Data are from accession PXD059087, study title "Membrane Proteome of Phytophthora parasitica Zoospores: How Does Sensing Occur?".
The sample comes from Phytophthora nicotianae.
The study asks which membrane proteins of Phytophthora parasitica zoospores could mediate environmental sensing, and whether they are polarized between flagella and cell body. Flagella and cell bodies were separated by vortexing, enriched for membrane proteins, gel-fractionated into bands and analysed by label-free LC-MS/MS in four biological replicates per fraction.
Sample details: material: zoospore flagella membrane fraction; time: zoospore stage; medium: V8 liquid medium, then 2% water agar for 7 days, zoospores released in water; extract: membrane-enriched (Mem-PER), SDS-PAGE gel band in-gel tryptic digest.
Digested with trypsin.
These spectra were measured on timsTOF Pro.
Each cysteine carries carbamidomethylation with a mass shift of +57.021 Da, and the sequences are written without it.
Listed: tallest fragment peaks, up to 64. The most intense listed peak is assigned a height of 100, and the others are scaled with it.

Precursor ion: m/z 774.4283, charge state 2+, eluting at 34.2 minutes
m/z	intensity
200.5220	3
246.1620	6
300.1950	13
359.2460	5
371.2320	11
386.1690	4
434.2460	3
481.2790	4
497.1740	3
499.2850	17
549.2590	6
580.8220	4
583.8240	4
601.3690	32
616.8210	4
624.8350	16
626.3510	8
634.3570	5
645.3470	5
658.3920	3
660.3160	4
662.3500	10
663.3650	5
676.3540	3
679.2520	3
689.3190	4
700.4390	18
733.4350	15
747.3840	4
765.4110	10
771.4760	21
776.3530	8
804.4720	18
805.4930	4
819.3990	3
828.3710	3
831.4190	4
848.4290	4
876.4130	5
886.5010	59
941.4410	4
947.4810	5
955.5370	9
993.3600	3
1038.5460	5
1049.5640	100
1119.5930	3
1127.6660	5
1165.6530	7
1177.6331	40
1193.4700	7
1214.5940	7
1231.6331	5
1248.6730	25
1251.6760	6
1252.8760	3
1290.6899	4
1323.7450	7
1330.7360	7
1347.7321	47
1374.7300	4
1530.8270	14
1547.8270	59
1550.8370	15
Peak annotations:
359.2460: y3 +LAR
601.3690: y5 +EL
700.4390: y6 +V
771.4760: y7 +A
886.5010: y8 +D
1049.5640: y9 +Y
1177.6331: y10 +Q
1248.6730: y11 +A
624.8350: y11++
1347.7321: y12 +V
300.1950: b3 +SIV
371.2320: b4 +A
499.2850: b5 +Q
662.3500: b6 +Y
848.4290: b8 +DA
947.4810: b9 +V
1231.6331: y11-NH3
481.2790: b5-H2O
634.3570: a6
765.4110: prec-H2O++
Putative peptide: SIVAQYDAVELLAR
Chance of being right: 99%
Modifications: none
Theoretical neutral mass: 1546.8355 Da
Mass error: +4.2 ppm
Explained intensity: 60%
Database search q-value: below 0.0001
Taxon: Phytophthora nicotianae
Observed mass: 1546.842 Da